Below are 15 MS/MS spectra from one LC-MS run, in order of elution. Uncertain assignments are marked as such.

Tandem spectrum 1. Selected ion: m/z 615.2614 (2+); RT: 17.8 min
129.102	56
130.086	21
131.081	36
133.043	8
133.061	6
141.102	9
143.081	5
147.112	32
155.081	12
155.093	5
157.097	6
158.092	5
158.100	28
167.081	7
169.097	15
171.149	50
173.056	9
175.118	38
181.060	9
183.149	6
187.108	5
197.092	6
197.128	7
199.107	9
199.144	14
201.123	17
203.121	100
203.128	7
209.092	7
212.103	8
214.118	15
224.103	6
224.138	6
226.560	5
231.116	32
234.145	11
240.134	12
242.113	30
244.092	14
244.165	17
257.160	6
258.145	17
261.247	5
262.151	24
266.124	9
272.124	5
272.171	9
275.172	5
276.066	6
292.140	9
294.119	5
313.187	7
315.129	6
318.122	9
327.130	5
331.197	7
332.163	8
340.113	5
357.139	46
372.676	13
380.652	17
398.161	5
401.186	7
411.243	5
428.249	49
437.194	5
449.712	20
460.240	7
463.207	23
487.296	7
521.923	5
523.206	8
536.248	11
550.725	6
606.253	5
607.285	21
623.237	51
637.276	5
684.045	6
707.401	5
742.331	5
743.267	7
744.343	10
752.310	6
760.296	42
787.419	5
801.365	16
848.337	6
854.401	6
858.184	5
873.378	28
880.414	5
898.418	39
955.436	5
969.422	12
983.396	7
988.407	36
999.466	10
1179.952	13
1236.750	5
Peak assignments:
ion	m/z
y1	175.118
y4	463.207
y5	623.237
y6	760.296
y6(2+)	380.652
y7	873.378
y7(2+)	437.194
y8	988.407
b2	242.113
b3	357.139
b5	607.285
y1-17	158.092
y2-17	318.122
y6-17	743.267
b2-18	224.103
b3-17	340.113
a2	214.118
parent-18(2+)	606.253
imm C(cam)	133.043
Suggested sequence: [Delta:H(2)C(2)]-SQDLHC[Carbamidomethyl]GAC[Carbamidomethyl]R - 90%

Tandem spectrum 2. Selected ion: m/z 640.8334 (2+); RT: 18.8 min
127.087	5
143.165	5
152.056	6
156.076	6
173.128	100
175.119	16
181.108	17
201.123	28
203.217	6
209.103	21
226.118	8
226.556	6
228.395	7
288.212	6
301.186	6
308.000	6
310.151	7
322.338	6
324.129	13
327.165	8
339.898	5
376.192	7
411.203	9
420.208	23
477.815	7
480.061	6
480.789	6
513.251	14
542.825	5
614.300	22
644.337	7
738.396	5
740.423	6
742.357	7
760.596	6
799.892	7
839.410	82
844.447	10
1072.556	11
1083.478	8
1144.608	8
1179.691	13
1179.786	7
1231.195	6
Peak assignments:
ion	m/z
y5	644.337
y7	844.447
y9	1072.556
b2	209.103
b3	324.129
b8	839.410
b8(2+)	420.208
b8-18(2+)	411.203
a2	181.108
Suggested sequence: HADIVTTTTH[Carbamidomethyl]K - 40%

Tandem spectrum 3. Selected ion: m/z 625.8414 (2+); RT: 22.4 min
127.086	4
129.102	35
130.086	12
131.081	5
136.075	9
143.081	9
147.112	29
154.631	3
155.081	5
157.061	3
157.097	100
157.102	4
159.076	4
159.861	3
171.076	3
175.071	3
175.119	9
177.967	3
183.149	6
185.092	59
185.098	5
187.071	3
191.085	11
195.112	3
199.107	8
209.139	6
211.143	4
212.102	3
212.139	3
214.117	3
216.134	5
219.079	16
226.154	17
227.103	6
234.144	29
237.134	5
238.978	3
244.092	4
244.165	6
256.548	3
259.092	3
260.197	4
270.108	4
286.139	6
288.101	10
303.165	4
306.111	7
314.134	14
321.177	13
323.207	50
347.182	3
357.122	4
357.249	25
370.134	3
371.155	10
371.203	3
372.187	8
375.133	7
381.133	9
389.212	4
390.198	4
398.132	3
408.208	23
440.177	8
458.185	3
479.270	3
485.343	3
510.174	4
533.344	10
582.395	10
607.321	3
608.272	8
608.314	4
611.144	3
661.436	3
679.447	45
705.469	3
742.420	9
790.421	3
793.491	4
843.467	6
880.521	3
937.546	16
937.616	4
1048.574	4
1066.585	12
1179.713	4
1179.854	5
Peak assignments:
ion	m/z
y1	147.112
y2	260.197
y3	357.249
y4	485.343
y5	582.395
y6	679.447
y7	793.491
y8	880.521
y9	937.546
y10	1066.585
b2	185.092
b3	314.134
b4	371.155
b5	458.185
y1-18	129.102
y1-17	130.086
y10-18	1048.574
b5-18	440.177
a2	157.097
a3	286.139
EG-28 internal	159.076
PL-28 internal	183.149
EG internal	187.071
PP internal	195.112
PL internal	211.143
NP internal	212.102
PK internal	226.154
PPK internal	323.207
PPKPL internal	533.344
Suggested sequence: [Delta:H(2)C(2)]-SAEGSNPPKPLK - 80%

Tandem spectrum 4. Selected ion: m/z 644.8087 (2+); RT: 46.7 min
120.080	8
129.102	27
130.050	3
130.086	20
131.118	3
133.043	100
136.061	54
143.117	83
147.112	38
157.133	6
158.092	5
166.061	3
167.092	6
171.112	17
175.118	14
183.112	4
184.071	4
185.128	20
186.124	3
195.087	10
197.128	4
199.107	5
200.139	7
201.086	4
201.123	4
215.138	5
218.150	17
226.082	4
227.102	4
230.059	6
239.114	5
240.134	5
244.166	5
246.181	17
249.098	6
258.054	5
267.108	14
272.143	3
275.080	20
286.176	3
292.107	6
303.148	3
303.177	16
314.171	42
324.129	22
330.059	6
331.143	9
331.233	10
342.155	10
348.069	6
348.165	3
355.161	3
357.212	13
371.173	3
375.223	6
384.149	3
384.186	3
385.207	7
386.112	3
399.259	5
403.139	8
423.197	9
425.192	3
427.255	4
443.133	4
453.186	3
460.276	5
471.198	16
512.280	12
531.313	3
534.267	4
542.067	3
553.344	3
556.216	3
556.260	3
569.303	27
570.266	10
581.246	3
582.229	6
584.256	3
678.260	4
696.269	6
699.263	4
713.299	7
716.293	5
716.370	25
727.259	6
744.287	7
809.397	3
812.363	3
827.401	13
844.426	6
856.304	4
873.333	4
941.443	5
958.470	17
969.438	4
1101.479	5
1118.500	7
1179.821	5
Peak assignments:
ion	m/z
y1	147.112
y2	246.181
y3	375.223
y4	512.280
y5	569.303
y6	716.370
y7	844.426
y8	958.470
y9	1118.500
b2	171.112
b3	331.143
y1-18	129.102
y1-17	130.086
y3-18	357.212
y7-17	827.401
y8-17	941.443
y9-17	1101.479
b5-17	556.216
a2	143.117
a3	303.148
GHE internal	324.129
FGH internal	342.155
C[Carbamidomethyl]NQ internal	403.139
GHEV internal	423.197
FGHE internal	471.198
imm F	120.080
imm C(cam)	133.043
Suggested sequence: GLC[Carbamidomethyl]NQFGHEVK - 99%

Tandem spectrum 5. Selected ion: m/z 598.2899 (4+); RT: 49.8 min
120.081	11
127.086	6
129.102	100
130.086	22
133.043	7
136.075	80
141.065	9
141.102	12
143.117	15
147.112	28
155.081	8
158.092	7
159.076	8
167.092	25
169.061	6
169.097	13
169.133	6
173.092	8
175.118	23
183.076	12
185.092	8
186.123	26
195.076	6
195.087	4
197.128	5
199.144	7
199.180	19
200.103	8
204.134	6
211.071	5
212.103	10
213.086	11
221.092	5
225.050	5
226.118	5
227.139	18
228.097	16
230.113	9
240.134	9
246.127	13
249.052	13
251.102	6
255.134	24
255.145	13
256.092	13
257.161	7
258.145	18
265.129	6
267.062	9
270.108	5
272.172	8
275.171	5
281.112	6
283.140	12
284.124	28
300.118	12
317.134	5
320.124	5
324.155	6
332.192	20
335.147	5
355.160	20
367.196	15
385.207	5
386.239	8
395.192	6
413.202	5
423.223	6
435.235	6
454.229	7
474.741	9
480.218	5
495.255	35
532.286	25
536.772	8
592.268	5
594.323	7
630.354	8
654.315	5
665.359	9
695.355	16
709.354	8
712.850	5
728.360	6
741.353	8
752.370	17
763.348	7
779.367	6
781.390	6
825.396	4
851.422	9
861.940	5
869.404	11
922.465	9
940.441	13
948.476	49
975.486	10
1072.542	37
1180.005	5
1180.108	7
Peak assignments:
ion	m/z
y1	147.112
y2	275.171
y3	332.192
y4	495.255
y5	594.323
y6	665.359
y8	851.422
y9	948.476
y9(2+)	474.741
b1	141.065
b2	228.097
y1-18	129.102
y1-17	130.086
y2-18	257.161
y2-17	258.145
b2-17	211.071
a2	200.103
PAD internal	284.124
PADA internal	355.160
PADAV internal	454.229
imm Y	136.075
Suggested sequence: [Delta:H(2)C(2)]-NSSYVHGGLDSNGKPADAVYGQK - 40%

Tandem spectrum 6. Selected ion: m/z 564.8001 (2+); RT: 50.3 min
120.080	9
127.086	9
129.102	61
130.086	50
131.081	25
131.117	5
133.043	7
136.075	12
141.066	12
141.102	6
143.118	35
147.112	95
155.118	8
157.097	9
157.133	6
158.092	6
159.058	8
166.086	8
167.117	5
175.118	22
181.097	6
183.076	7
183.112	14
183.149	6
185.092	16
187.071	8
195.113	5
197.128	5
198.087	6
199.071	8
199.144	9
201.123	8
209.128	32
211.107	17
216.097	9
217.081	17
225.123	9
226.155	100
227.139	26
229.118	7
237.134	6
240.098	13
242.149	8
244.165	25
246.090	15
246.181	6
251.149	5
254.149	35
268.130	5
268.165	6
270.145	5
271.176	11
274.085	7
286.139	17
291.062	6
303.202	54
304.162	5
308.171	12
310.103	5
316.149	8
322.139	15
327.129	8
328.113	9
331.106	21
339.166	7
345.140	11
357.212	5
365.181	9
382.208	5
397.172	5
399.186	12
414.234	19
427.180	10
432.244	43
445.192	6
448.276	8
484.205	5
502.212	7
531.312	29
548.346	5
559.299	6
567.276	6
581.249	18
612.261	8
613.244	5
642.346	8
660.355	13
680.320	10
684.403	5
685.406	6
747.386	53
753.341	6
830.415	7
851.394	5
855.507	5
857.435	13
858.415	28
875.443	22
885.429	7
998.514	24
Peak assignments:
ion	m/z
y1	147.112
y2	246.181
y3	303.202
y4	432.244
y5	531.312
y6	660.355
y7	747.386
y8	875.443
b1	141.066
b2	254.149
b3	382.208
y1-18	129.102
y1-17	130.086
y4-18	414.234
y6-18	642.346
y8-18	857.435
y8-17	858.415
b3-17	365.181
b6-17	680.320
a2	226.155
GV internal	157.097
EG internal	187.071
QS-18 internal	198.087
SE-18 internal	199.071
EV-28 internal	201.123
EV-18 internal	211.107
QS internal	216.097
SE internal	217.081
EV internal	229.118
LQ internal	242.149
VEG-18 internal	268.130
VEG internal	286.139
SEV internal	316.149
QSE-18 internal	327.129
QSE internal	345.140
SEVE internal	445.192
Suggested sequence: [Delta:H(2)C(2)]-NLQSEVEGVK - 85%

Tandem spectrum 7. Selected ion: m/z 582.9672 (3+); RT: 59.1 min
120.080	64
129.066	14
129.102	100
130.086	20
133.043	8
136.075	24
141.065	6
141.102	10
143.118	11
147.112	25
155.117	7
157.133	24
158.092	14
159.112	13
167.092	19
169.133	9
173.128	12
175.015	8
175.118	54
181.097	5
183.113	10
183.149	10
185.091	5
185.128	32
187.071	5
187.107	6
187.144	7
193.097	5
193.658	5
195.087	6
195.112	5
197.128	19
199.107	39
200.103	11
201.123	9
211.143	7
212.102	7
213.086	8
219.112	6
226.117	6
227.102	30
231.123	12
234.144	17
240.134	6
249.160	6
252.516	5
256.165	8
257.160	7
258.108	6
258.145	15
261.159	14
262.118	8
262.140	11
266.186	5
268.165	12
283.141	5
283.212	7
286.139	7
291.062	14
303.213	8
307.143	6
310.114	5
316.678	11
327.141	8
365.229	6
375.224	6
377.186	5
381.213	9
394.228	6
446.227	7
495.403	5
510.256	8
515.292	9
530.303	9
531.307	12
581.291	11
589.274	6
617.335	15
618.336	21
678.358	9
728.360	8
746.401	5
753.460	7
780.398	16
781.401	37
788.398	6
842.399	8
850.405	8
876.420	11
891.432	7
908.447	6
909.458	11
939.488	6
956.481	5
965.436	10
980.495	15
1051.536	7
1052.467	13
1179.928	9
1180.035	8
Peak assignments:
ion	m/z
y1	147.112
y2	234.144
y3	381.213
y4	510.256
y5	581.291
y6	728.360
y7	842.399
b1	155.117
b2	283.212
b5(2+)	316.678
y1-18	129.102
y1-17	130.086
b2-17	266.186
b7-18	788.398
imm F	120.080
Suggested sequence: [Delta:H(2)C(2)]-KKHPDSSVNFAEFSK - 60%

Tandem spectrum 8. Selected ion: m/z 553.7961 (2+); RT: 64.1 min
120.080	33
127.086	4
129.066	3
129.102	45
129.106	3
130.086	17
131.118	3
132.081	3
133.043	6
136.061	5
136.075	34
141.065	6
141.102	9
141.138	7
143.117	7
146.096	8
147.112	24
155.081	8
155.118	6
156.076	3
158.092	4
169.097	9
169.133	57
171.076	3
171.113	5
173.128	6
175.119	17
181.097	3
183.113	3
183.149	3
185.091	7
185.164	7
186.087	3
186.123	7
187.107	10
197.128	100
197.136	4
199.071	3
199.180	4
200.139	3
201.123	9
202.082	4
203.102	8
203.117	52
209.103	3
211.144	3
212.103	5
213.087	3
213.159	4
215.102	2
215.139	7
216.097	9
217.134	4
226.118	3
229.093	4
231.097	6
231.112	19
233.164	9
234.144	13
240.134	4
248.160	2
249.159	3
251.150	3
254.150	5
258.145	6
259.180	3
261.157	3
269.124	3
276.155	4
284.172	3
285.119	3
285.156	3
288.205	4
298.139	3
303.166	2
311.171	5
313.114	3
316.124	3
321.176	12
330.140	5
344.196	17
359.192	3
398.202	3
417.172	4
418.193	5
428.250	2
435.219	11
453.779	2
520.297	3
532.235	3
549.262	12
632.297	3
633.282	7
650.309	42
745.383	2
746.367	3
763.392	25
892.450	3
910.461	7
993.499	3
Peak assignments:
ion	m/z
y1	147.112
y2	234.144
y3	321.176
y4	435.219
y5	549.262
y6	650.309
y7	763.392
y8	910.461
b2	197.128
b3	344.196
y1-18	129.102
y1-17	130.086
y3-18	303.166
y4-17	418.193
y5-17	532.235
y6-18	632.297
y6-17	633.282
y7-18	745.383
y7-17	746.367
y8-18	892.450
a2	169.133
NS internal	202.082
IT internal	215.139
TN internal	216.097
NN internal	229.093
FI-28 internal	233.164
FI internal	261.157
NNS internal	316.124
TNN internal	330.140
TNNS internal	417.172
imm F	120.080
Suggested sequence: [Delta:H(2)C(2)]-LGFITNNSSK - 85%

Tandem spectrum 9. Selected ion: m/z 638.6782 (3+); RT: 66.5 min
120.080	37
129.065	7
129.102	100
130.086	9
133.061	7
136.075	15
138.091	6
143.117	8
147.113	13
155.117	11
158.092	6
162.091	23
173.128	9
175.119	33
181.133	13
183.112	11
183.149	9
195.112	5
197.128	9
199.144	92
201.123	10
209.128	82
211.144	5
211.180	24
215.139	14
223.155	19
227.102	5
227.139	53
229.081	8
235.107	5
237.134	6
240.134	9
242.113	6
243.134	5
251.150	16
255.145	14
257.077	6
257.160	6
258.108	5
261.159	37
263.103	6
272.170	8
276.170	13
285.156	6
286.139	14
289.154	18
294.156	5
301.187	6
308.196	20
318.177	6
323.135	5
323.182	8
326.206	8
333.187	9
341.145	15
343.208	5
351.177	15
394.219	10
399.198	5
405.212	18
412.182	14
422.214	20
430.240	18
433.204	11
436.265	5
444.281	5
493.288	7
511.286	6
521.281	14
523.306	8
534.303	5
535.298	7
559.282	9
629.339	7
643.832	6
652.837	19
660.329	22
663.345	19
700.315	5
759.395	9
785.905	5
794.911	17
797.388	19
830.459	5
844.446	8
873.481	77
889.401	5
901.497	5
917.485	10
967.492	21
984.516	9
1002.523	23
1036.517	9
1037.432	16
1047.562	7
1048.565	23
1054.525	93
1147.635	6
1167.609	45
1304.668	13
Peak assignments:
ion	m/z
y1	175.119
y2	272.170
y3	343.208
y4	430.240
y5	559.282
y6	660.329
y7	797.388
y7(2+)	399.198
y9	967.492
y10	1054.525
y11	1167.609
y12	1304.668
y12(2+)	652.837
y15(2+)	759.395
y16(2+)	794.911
y17(2+)	844.446
b2	227.139
b3	326.206
b6	511.286
y1-17	158.092
y2-17	255.145
y10-18	1036.517
y12-18(2+)	643.832
y16-18(2+)	785.905
b2-18	209.128
b3-18	308.196
a2	199.144
AG internal	129.065
TV-28 internal	173.128
TV-18 internal	183.112
TV internal	201.123
HI-28 internal	223.155
VH internal	237.134
HI internal	251.150
VAGG internal	285.156
GVH internal	294.156
GGVH internal	351.177
Suggested sequence: [Delta:H(2)C(2)]-VTVAGGVHISGLHTESAPR - 90%

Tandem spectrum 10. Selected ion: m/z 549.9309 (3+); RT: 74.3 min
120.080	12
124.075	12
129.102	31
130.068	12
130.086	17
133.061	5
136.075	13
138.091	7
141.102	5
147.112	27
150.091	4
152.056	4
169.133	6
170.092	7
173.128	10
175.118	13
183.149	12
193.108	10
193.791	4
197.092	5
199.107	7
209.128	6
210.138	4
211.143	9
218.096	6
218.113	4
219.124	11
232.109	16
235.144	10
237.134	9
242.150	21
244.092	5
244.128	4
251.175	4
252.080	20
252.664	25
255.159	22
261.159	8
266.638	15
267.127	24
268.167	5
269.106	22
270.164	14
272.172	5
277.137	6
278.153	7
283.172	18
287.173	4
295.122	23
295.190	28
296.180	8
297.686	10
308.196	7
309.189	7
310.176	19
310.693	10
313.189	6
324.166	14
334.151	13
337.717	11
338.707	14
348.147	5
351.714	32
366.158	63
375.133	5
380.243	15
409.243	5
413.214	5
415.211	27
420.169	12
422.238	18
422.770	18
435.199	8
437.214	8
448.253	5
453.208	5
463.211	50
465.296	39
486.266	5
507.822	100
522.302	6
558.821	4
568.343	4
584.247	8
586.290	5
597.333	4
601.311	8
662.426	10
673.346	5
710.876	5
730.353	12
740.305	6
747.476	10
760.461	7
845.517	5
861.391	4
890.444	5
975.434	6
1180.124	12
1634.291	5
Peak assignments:
ion	m/z
y1	147.112
y2	278.153
y3	415.211
y5	601.311
y6	730.353
y7	861.391
y8	975.434
b2	295.122
b3	366.158
b4	463.211
b4(2+)	232.109
b6	673.346
y1-18	129.102
y1-17	130.086
b3-18	348.147
a1	130.068
a2	267.127
PPI internal	308.196
SVH internal	324.166
NME internal	375.133
PPIN internal	422.238
ESVH internal	453.208
Suggested sequence: [Delta:H(2)C(2)]-MHAPPINMESVHMK - 50%

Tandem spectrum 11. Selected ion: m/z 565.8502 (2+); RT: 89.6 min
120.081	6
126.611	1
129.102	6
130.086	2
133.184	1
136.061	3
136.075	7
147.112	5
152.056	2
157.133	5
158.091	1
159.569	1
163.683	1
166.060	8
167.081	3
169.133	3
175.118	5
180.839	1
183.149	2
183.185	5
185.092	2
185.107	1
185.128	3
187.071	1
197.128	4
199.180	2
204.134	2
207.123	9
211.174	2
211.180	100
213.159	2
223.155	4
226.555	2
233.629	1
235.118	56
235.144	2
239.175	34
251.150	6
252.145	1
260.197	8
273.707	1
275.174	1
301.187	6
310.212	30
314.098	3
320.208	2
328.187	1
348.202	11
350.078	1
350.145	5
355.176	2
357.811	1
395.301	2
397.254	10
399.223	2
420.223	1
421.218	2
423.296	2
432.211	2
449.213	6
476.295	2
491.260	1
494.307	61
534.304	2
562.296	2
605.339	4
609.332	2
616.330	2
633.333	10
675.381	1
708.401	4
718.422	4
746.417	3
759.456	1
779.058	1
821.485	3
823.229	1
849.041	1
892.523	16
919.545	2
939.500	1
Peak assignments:
ion	m/z
y1	147.112
y2	260.197
y3	397.254
y4	494.307
y5	609.332
y6	708.401
y7	821.485
y8	892.523
b2	239.175
b3	310.212
b4	423.296
y1-18	129.102
y1-17	130.086
y4-18	476.295
a2	211.180
a4	395.301
AI-28 internal	157.133
AI internal	185.128
PH-28 internal	207.123
IV internal	213.159
HI-28 internal	223.155
PH internal	235.118
HI internal	251.150
IVD internal	328.187
PHI internal	348.202
DPH internal	350.145
AIVD internal	399.223
VDPH internal	449.213
Suggested sequence: [Delta:H(2)C(2)]-LVAIVDPHIK - 85%

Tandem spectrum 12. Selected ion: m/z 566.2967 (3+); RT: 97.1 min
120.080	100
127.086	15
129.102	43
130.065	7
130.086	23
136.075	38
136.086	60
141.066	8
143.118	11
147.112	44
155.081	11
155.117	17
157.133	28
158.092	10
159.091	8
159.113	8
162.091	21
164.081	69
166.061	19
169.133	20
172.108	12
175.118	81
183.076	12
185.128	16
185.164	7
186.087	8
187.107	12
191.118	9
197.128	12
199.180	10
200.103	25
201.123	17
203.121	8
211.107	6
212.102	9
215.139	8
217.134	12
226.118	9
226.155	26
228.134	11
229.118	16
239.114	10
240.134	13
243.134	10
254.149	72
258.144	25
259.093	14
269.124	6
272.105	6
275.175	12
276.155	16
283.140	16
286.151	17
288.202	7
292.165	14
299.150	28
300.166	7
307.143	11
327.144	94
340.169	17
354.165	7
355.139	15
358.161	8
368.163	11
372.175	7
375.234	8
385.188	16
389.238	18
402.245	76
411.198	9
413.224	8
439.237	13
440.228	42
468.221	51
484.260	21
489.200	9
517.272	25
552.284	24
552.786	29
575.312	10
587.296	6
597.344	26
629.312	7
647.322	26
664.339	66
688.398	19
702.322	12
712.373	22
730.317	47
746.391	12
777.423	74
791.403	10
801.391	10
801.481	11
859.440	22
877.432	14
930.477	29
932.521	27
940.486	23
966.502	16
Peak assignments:
ion	m/z
y1	175.118
y3	413.224
y4	484.260
y5	597.344
y6	712.373
y7	859.440
y8	930.477
b2	155.081
b3	283.140
b4	411.198
b5	468.221
y1-17	158.092
y15-18(2+)	791.403
a2	127.086
imm F	120.080
Suggested sequence: [Delta:H(2)C(2)]-AGQQGLSVAFDLATHR - 90%

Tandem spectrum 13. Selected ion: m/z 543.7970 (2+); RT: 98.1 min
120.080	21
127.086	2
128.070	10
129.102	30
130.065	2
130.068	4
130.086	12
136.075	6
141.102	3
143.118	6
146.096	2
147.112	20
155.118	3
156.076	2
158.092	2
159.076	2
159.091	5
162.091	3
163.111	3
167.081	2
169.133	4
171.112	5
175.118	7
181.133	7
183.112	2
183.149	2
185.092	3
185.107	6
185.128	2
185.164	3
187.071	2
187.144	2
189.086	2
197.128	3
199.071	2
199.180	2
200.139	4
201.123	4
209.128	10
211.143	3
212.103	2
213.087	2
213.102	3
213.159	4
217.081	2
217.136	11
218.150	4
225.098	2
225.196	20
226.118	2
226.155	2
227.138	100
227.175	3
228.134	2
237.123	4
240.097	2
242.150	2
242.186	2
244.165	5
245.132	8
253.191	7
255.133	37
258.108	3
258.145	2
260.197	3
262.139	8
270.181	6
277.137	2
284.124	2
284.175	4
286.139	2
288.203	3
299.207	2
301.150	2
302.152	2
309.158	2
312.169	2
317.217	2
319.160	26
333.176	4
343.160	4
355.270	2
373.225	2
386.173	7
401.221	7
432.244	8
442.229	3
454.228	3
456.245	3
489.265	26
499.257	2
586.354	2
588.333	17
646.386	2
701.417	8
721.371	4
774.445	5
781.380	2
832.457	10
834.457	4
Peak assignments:
ion	m/z
y1	147.112
y2	262.139
y3	319.160
y4	432.244
y5	489.265
y6	588.333
y7	701.417
y8	832.457
b2	255.133
b3	386.173
b4	499.257
y1-18	129.102
y1-17	130.086
y3-18	301.150
b2-18	237.123
a1	128.070
a2	227.138
GI-28 internal	143.118
GI internal	171.112
LV-28 internal	185.164
LV internal	213.159
ML-28 internal	217.136
GIG internal	228.134
ML internal	245.132
LVG internal	270.181
IGD internal	286.139
GIGD internal	343.160
MLVG internal	401.221
Suggested sequence: [Delta:H(2)C(2)]-EVMLVGIGDK - 90%

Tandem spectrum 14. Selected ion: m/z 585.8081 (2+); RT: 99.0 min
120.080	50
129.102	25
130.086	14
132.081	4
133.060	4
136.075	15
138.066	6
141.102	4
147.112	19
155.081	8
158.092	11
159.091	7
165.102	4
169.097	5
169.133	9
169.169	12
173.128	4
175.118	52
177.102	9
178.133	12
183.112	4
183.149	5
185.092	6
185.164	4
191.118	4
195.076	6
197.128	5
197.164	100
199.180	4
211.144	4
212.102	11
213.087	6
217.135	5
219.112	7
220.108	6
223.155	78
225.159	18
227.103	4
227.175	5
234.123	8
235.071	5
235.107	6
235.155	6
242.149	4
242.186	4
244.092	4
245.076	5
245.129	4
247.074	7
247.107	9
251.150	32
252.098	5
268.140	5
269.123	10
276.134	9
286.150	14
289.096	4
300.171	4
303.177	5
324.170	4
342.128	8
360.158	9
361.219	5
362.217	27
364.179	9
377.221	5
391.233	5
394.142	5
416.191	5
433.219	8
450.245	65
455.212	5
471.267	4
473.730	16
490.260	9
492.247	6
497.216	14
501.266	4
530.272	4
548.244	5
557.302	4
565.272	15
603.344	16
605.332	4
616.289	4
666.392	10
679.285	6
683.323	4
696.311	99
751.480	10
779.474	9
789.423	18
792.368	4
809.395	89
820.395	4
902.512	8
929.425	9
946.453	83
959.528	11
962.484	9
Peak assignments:
ion	m/z
y1	175.118
y2	303.177
y3	450.245
y4	565.272
y5	696.311
y6	809.395
y7	946.453
y7(2+)	473.730
b2	225.159
b3	362.217
y1-17	158.092
y2-17	286.150
y3-17	433.219
y4-17	548.244
y5-17	679.285
y6-17	792.368
y7-17	929.425
a2	197.164
IM-28 internal	217.135
HI-28 internal	223.155
IM internal	245.129
MD internal	247.074
HI internal	251.150
FQ internal	276.134
IMD internal	360.158
MDF internal	394.142
HIMD internal	497.216
imm F	120.080
Suggested sequence: [Delta:H(2)C(2)]-VVHIMDFQR - 90%

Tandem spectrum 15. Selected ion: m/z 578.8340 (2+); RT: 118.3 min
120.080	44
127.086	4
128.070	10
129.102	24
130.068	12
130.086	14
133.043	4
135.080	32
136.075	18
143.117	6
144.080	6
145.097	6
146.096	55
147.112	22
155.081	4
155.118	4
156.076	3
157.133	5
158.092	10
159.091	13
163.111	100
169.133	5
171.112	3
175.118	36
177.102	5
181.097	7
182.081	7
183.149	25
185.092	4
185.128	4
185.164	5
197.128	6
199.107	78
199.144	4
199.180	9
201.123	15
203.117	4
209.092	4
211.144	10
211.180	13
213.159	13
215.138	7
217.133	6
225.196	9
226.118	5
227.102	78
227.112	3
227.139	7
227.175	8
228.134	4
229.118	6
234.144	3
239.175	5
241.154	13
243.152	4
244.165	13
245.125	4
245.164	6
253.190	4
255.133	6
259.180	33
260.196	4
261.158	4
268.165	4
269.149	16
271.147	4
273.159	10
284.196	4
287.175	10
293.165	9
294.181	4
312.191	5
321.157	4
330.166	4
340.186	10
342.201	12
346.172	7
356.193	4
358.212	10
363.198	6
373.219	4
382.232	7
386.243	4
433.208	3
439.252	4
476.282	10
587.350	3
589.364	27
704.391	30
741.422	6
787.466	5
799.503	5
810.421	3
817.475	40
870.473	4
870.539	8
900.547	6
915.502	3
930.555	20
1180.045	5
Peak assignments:
ion	m/z
y1	175.118
y3	363.198
y4	476.282
y5	589.364
y6	704.391
y7	817.475
y8	930.555
b2	227.102
b3	340.186
y1-17	158.092
y2-17	245.125
y3-17	346.172
b2-18	209.092
a1	128.070
a2	199.107
a3	312.191
ILD internal	342.201
Suggested sequence: [Delta:H(2)C(2)]-EAILDIITSR - 85%

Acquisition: Material from Homo sapiens was analysed. Conditions of this sample: strain: OCI-AML5; material: cells. Digestion protease: trypsin. These are HCD spectra acquired on Q Exactive HF.